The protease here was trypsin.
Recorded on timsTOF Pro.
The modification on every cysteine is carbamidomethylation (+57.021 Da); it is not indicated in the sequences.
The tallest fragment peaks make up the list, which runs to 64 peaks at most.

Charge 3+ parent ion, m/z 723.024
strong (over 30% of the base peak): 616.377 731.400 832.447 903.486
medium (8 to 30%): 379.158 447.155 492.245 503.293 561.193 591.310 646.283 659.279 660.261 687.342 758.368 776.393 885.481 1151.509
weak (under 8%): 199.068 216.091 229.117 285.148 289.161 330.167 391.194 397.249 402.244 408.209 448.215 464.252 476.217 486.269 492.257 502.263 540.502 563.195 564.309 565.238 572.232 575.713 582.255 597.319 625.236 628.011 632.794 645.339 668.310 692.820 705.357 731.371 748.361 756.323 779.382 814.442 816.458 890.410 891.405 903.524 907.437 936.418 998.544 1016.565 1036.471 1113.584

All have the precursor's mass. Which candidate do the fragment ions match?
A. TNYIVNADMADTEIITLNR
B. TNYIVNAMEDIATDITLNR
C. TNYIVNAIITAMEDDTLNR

B
Matching the b and y ions to the spectrum gives 10 for A, 16 for B and 8 for C.

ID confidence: almost certain
Labelled peaks: 289.161 y2, 402.244 y3, 503.293 y4, 616.377 y5, 731.400 y6, 832.447 y7, 903.486 y8, 1016.565 y9, 379.158 b3, 492.245 b4, 591.310 b5, 705.357 b6, 776.393 b7, 907.437 b8, 1036.471 b9, 1151.509 b10, 486.269 y4-NH3, 814.442 y7-H2O, 408.209 y7-NH3(2+), 885.481 y8-H2O, 998.544 y9-H2O, 1113.584 y10-H2O, 199.068 b2-NH3, 687.342 b6-H2O, 890.410 b8-NH3, 464.252 a4, 229.117 int(DI), 330.167 int(TDI), 391.194 int(NYI), 447.155 int(AMED)